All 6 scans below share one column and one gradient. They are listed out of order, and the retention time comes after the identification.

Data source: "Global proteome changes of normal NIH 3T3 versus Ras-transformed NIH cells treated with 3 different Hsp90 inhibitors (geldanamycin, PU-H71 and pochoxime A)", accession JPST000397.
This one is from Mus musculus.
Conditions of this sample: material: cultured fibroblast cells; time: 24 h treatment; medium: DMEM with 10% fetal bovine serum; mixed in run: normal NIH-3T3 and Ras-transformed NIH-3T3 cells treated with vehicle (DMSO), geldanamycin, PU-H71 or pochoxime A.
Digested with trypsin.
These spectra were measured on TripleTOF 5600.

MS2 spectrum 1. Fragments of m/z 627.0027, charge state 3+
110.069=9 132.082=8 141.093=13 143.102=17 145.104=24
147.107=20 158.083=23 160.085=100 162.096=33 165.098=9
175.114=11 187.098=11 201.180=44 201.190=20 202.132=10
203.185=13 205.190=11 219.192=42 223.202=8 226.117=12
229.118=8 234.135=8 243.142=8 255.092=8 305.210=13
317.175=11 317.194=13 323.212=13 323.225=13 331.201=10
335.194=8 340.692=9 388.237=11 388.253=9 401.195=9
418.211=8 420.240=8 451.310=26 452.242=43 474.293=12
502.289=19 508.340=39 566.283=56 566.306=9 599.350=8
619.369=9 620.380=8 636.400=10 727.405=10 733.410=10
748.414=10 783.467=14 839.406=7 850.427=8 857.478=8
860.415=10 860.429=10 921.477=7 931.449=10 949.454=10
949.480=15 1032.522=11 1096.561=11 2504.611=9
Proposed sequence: (itraq8)-M(ox)NPQSAFFQGK(itraq8)
Estimated confidence: very strong, 99%
Identified fragments: {"y_1": 451.310, "b_1": 452.242, "b_2-CH4SO": 502.289, "y_2": 508.340, "b_2": 566.283, "y_3-NH3": 619.369, "y_3": 636.400, "b_4-CH4SO": 727.405, "y_4": 783.467, "b_5-H2O": 860.429, "a_6": 921.477, "b_6-H2O": 931.449, "b_6": 949.480, "b_7": 1096.561}
Retention time: 27.7 min

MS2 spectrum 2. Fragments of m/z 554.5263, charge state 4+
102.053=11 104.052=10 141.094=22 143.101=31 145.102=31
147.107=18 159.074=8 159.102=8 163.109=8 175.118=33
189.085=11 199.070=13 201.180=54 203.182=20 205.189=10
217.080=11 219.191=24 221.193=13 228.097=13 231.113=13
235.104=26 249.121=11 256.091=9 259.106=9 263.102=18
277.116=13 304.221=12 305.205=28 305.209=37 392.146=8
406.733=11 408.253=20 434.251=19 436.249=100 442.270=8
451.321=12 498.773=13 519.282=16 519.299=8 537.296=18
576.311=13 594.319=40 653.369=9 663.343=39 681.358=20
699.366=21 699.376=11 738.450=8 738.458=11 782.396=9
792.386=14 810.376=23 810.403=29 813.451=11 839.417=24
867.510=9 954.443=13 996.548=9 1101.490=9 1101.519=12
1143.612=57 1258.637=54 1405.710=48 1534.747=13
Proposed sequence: (itraq8)-MTGSEFDFEEMK(itraq8)R
Estimated confidence: very strong, 99%
Identified fragments: {"immonium M": 104.052, "internal TG": 159.074, "y_1": 175.118, "internal SE-CO": 189.085, "internal SE-H2O": 199.070, "internal SE": 217.080, "internal EF-CO": 249.121, "internal EF-H2O": 259.106, "internal FD": 263.102, "internal EF": 277.116, "intact tag": 305.209, "internal EFD": 392.146, "a_1": 408.253, "y_4++": 434.251, "b_1": 436.249, "y_5++": 498.773, "b_2-H2O": 519.299, "b_2": 537.296, "b_3-H2O": 576.311, "b_3": 594.319, "b_4-H2O": 663.343, "b_4": 681.358, "y_3": 738.458, "a_5": 782.396, "b_5-H2O": 792.386, "b_5": 810.403, "y_4": 867.510, "y_5": 996.548, "y_6": 1143.612, "y_7": 1258.637, "y_8": 1405.710, "y_9": 1534.747}
Retention time: 34.1 min

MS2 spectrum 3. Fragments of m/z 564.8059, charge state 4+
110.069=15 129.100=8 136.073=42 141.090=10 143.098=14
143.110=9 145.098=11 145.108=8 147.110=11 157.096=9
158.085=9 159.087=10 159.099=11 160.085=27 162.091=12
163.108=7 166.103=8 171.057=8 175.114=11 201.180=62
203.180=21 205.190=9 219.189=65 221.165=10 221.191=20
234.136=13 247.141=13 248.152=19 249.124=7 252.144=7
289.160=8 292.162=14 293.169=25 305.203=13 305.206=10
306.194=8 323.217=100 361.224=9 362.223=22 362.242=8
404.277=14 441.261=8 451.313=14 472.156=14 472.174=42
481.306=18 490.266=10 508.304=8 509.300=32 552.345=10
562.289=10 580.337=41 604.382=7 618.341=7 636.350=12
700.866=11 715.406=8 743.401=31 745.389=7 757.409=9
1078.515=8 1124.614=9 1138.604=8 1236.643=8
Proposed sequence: (itraq8)-GFAYIEFSDK(itraq8)ESVR
Estimated confidence: very strong, 99%
Identified fragments: {"a_2": 481.306, "y_4": 490.266, "b_2": 509.300, "a_3": 552.345, "b_3": 580.337, "y_8++": 636.350, "y_9++": 700.866, "a_4": 715.406, "b_4": 743.401, "y_10++": 757.409, "y_7": 1124.614}
Retention time: 35.6 min

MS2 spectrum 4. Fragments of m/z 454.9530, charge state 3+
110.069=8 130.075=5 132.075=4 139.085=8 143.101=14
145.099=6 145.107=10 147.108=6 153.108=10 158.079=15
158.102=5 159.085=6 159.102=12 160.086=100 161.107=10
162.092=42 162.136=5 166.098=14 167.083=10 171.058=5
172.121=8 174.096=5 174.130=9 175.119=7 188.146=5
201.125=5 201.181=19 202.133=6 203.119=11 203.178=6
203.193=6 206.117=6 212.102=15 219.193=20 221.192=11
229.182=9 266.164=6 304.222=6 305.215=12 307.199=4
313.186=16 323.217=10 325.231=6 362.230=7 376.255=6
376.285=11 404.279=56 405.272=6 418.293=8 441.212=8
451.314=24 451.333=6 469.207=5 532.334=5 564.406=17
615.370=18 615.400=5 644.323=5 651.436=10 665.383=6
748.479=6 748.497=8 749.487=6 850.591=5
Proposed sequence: (itraq8)-VPNPSLK(itraq8)
Estimated confidence: very strong, 98%
Identified fragments: {"a_1": 376.285, "b_1": 404.279, "y_1": 451.314, "y_2": 564.406, "b_3": 615.370, "y_3": 651.436, "y_4": 748.479}
Retention time: 20.5 min

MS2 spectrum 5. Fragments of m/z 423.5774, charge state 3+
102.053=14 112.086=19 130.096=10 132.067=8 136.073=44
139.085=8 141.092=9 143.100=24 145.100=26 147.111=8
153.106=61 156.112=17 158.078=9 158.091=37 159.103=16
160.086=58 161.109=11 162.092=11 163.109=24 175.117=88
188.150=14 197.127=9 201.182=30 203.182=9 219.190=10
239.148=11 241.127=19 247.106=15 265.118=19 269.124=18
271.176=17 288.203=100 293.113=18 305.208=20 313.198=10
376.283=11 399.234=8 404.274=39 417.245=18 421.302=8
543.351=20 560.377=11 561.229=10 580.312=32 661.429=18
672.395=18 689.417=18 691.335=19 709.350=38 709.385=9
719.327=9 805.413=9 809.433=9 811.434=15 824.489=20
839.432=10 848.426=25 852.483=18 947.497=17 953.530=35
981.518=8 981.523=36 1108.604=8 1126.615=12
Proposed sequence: (itraq8)-VREYELR
Estimated confidence: very strong, 99%
Identified fragments: {"immonium E": 102.053, "immonium R-NH3": 112.086, "immonium Y": 136.073, "y_1-NH3": 158.091, "y_1": 175.117, "internal EY-CO": 265.118, "y_2-NH3": 271.176, "y_2": 288.203, "internal EY": 293.113, "a_1": 376.283, "y_3-H2O": 399.234, "b_1": 404.274, "y_3": 417.245, "b_2-NH3": 543.351, "b_2": 560.377, "y_4": 580.312, "a_3": 661.429, "b_3-NH3": 672.395, "b_3": 689.417, "y_5-H2O": 691.335, "y_5": 709.350, "a_4": 824.489, "y_6-NH3": 848.426, "b_4": 852.483, "a_5": 953.530, "b_5": 981.523}
Retention time: 17.1 min

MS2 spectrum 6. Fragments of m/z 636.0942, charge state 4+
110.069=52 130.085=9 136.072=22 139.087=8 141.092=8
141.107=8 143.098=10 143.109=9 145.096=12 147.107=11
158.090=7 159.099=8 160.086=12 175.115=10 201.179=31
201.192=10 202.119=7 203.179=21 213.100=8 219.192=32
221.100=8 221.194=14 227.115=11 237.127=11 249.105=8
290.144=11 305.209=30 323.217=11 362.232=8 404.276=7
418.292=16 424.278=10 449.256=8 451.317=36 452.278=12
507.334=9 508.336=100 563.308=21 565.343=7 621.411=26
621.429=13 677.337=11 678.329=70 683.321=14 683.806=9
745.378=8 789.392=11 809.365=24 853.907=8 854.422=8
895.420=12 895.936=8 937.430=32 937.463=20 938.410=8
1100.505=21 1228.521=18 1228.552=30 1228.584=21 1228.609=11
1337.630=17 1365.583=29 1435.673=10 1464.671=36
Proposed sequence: (itraq8)-GSNDMQYQHVIETLIGK(itraq8)
Estimated confidence: very strong, 99%
Identified fragments: {"immonium H": 110.069, "intact tag": 305.209, "b_1": 362.232, "y_1": 451.317, "y_2": 508.336, "b_3": 563.308, "y_3": 621.429, "b_4": 678.329, "b_9++": 683.321, "b_11++": 789.392, "b_5": 809.365, "b_12++": 853.907, "b_13-H2O++": 895.420, "b_13-NH3++": 895.936, "b_6": 937.430, "b_7": 1100.505, "b_8": 1228.552, "b_10": 1464.671}
Retention time: 45.2 min